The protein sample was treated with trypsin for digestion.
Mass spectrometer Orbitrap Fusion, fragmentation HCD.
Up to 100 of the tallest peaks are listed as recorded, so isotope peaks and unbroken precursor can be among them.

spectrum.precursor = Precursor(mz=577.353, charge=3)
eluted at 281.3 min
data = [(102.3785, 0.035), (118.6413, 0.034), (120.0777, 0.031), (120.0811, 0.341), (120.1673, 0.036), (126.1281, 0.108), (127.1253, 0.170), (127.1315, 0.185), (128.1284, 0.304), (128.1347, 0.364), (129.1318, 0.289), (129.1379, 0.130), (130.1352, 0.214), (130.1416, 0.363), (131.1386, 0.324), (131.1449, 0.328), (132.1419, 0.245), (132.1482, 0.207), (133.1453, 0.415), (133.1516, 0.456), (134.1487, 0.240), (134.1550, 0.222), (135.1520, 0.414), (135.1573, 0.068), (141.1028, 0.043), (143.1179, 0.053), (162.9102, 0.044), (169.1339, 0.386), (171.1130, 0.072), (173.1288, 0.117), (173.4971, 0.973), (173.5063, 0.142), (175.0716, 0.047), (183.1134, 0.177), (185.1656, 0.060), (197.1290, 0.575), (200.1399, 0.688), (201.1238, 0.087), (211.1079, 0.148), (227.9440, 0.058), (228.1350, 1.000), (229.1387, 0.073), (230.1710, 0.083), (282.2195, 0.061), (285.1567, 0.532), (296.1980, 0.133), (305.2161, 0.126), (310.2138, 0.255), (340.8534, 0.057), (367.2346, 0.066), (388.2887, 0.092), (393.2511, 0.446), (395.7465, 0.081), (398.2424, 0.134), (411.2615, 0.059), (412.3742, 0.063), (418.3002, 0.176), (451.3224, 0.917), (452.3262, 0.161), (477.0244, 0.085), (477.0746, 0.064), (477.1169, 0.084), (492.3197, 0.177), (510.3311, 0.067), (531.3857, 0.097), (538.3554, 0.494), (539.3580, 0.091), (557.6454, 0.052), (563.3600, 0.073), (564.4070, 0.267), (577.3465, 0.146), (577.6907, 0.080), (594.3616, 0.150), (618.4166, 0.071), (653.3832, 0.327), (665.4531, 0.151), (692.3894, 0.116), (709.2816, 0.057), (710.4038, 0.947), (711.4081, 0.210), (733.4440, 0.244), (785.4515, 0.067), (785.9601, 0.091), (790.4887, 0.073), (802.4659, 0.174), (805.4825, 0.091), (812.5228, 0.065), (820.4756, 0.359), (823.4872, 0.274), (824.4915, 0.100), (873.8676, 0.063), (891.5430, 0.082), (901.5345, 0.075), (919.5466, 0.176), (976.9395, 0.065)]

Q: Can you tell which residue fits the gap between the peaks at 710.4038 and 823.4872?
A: A residue mass of 113.0841, that of leucine or isoleucine (L/I), matches the observed gap of 113.0834.

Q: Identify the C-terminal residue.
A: K = lysine.

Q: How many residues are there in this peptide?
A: Peptide length = 14 residues.

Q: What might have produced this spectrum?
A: NLGIPVITVLGDSK[TMTpro]
Confidence: very strong, 99%
Other candidates: none

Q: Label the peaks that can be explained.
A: 126.1281: tag reporter; 127.1253: tag reporter; 127.1315: tag reporter; 128.1284: tag reporter; 128.1347: tag reporter; 129.1318: tag reporter; 129.1379: tag reporter; 130.1352: tag reporter; 130.1416: tag reporter; 131.1386: tag reporter; 131.1449: tag reporter; 132.1419: tag reporter; 132.1482: tag reporter; 133.1453: tag reporter; 133.1516: tag reporter; 134.1487: tag reporter; 134.1550: tag reporter; 135.1520: tag reporter; 135.1573: tag reporter; 143.1179: int. LG-CO; 169.1339: int. PV-CO; 171.1130: int. LG; 173.1288: int. TV-CO; 183.1134: int. TV-H2O; 197.1290: int. PV; 200.1399: a2+; 201.1238: int. TV; 211.1079: b2-NH3+; 228.1350: b2+; 229.1387: b2+ iso1; 285.1567: b3+; 305.2161: whole tag; 310.2138: int. IPV; 367.2346: int. GIPV; 398.2424: b4+; 411.2615: int. PVIT; 451.3224: y1+; 452.3262: y1+ iso1; 510.3311: int. PVITV; 538.3554: y2+; 539.3580: y2+ iso1; 594.3616: b6+; 653.3832: y3+; 692.3894: y4-H2O+; 710.4038: y4+; 711.4081: y4+ iso1; 790.4887: b8-H2O+; 805.4825: y5-H2O+; 823.4872: y5+; 824.4915: y5+ iso1

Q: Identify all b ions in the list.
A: b2, b3, b4 and b6.

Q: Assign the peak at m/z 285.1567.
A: That's b3+ at m/z 285.1567, in other words the first 3 residues (NLG), charge 1+.

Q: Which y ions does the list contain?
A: y1, y2, y3, y4 and y5.